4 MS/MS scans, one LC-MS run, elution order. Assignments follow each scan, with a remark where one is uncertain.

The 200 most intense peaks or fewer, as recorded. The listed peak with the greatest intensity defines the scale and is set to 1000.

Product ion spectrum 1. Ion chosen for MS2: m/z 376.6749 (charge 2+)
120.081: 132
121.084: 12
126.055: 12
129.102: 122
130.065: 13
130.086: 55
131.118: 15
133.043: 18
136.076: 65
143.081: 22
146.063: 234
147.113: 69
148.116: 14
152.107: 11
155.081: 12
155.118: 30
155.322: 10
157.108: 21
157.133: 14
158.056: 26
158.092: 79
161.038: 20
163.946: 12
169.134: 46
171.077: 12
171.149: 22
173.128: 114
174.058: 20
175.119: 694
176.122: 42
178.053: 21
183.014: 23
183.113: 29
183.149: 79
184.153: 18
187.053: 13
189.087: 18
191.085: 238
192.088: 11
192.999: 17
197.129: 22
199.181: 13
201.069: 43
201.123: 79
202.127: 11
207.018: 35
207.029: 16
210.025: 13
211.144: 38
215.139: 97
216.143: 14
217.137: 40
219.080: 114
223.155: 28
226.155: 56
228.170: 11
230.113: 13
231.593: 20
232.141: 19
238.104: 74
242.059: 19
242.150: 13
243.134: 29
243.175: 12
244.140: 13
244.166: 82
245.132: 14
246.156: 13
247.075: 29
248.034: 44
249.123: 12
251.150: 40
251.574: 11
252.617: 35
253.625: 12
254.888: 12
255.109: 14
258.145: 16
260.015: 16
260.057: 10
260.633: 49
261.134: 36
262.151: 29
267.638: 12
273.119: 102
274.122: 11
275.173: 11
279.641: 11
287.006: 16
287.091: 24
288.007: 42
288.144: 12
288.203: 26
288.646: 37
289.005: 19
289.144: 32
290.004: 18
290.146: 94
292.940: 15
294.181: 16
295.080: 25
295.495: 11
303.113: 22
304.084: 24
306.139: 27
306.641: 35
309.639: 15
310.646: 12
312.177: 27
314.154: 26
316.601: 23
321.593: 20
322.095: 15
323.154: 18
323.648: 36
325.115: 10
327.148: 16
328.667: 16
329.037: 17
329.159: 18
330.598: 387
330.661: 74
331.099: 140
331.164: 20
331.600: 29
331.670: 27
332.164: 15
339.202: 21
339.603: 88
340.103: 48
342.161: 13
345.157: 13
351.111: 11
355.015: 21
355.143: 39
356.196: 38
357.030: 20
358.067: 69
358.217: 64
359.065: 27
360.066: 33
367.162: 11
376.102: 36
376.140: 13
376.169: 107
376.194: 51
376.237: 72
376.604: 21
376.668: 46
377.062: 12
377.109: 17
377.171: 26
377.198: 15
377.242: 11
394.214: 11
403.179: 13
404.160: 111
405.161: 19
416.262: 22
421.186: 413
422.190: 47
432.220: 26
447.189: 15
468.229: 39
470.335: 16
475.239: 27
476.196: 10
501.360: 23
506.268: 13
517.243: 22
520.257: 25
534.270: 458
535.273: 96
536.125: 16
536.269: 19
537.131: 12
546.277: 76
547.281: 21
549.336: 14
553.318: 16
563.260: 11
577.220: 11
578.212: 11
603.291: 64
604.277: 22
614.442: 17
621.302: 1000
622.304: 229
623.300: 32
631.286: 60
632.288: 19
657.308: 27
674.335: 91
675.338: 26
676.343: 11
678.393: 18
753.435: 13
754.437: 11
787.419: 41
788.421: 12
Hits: {"MSANSSR": 0.60}
Fragment matches:
157.108 y1-H2O
158.092 y1-NH3
175.119 y1
176.122 y1 isotope
191.085 a2
192.088 a2 isotope
201.069 b2-H2O
219.080 b2
244.140 y2-H2O
255.109 internal-SAN-H2O
262.151 y2
267.638 y5++
273.119 internal-SAN
274.122 internal-SAN isotope
404.160 b4
405.161 b4 isotope
517.243 y5-NH3
603.291 y6-H2O
621.302 y6
622.304 y6 isotope

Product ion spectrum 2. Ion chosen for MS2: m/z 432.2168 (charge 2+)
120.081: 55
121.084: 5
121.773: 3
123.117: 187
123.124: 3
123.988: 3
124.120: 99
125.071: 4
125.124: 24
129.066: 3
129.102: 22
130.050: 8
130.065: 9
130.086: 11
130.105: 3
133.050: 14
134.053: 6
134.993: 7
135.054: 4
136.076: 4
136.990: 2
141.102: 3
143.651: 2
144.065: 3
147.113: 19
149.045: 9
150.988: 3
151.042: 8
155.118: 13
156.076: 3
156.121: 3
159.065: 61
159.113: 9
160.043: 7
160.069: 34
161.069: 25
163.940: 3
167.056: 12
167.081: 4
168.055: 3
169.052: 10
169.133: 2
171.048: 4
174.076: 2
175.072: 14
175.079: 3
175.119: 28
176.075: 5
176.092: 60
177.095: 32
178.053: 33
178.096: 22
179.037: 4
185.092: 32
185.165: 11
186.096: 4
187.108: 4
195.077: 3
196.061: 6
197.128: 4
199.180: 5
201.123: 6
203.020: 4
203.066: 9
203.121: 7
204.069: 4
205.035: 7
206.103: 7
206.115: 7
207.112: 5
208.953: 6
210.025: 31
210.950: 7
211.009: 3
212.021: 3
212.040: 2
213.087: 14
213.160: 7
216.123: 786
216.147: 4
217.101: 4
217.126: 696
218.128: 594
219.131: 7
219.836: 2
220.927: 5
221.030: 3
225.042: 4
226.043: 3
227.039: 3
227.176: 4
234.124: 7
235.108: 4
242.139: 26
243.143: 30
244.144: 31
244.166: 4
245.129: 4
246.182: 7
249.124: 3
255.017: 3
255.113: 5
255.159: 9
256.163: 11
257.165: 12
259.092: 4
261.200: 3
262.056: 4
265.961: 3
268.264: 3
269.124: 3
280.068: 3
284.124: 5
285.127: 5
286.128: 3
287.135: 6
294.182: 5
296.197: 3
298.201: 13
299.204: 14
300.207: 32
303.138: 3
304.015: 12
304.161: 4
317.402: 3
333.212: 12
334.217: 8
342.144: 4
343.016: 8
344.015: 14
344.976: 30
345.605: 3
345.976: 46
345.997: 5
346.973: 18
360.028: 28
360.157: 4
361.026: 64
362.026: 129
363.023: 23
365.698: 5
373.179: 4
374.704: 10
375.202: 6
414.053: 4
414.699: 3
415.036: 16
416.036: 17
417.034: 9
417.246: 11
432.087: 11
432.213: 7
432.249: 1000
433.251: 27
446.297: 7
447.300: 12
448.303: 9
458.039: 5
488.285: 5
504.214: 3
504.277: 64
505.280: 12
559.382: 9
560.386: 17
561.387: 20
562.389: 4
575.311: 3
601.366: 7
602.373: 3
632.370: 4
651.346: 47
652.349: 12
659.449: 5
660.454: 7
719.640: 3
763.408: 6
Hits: {"DPFSIER": 0.90}
PTMs: none; Error: +0.7 ppm; Backbone bonds with an ion: 6 of 6
Fragment matches:
120.081 imm F
121.084 imm F isotope
175.119 y1
185.092 a2
186.096 a2 isotope
195.077 b2-H2O
213.087 b2
287.135 y2-NH3
304.161 y2
342.144 b3-H2O
360.157 b3
365.698 y6-H2O++
374.704 y6++
375.202 y6++ isotope
417.246 y3
432.213 precursor++
504.277 y4
505.280 y4 isotope
651.346 y5
652.349 y5 isotope

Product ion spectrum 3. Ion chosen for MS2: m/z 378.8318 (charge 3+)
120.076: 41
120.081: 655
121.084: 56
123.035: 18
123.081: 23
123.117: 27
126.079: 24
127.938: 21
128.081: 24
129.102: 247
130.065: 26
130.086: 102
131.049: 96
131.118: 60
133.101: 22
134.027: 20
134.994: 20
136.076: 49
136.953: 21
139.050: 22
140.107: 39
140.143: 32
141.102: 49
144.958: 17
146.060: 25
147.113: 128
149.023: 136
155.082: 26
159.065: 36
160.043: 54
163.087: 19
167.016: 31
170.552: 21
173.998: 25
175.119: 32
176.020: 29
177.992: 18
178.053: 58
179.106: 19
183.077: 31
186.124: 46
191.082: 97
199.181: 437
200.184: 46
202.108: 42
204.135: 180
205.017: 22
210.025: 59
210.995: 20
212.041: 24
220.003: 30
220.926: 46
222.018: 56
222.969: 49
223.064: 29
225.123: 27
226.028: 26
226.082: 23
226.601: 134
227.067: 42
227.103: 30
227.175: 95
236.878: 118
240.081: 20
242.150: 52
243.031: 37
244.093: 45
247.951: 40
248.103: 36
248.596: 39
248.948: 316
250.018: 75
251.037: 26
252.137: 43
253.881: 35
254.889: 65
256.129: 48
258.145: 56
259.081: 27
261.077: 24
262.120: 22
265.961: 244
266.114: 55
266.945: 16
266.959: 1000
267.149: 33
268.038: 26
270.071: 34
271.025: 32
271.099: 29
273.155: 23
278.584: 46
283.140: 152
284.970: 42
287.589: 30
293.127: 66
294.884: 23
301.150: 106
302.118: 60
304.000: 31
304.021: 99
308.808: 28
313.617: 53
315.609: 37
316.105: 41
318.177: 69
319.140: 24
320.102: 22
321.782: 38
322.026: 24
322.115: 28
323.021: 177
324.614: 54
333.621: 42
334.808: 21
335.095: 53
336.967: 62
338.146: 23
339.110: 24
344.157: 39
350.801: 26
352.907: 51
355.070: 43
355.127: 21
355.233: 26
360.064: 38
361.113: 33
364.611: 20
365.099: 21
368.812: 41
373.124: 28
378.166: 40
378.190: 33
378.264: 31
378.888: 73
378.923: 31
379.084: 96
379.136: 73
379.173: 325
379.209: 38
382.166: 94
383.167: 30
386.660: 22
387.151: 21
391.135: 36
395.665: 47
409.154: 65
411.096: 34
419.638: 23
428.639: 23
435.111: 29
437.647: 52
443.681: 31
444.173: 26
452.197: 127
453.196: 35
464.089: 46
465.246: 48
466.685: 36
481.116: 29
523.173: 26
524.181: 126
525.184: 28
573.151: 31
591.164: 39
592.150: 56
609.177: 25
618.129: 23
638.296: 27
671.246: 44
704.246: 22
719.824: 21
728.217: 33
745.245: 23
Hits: unassigned

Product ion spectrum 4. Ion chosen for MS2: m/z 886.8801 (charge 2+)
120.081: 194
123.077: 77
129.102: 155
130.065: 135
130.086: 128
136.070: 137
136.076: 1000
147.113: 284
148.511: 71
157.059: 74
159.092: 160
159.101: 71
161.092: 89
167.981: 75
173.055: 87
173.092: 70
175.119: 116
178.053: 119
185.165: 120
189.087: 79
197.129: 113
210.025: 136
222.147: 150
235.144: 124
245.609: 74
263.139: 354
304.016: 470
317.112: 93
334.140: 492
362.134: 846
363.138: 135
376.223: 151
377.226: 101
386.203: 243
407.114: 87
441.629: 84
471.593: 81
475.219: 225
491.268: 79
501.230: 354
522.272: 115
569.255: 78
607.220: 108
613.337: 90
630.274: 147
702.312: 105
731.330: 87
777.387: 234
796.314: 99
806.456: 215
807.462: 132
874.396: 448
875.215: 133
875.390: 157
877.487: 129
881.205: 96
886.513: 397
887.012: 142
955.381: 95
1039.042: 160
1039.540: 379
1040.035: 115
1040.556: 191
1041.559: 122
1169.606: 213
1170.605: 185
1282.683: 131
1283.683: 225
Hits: not identified

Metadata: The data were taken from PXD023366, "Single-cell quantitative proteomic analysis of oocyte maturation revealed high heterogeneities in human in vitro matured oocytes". The sample derives from Homo sapiens. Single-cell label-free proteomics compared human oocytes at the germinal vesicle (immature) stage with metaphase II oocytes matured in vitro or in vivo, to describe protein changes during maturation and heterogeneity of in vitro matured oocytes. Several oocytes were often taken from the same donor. Single oocytes lysed in RapiGest, reduced with DTT, alkylated with iodoacetamide, digested with trypsin, desalted on StageTips; label-free LC-MS/MS on a Q Exactive HF. Conditions of this sample: material: oocyte (single cell); time: germinal vesicle stage; treatment: none (immature). Protein digestion was performed with trypsin. Recorded with HCD fragmentation (instrument: Q Exactive HF).